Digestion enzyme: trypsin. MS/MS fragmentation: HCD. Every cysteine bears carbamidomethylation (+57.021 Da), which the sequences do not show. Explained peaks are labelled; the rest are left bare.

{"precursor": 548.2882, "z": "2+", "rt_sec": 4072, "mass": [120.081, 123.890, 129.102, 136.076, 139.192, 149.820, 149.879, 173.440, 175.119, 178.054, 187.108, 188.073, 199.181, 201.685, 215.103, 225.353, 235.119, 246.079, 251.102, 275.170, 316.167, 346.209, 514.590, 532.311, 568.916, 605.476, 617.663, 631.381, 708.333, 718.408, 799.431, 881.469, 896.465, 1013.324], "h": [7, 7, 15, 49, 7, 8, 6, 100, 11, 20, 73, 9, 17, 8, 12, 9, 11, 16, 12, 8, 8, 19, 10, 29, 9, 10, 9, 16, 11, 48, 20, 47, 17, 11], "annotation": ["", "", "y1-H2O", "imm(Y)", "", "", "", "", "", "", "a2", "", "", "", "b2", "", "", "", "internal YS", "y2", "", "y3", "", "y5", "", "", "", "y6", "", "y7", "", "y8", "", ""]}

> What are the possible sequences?
DVYSVSVAQK
Estimated confidence: 99%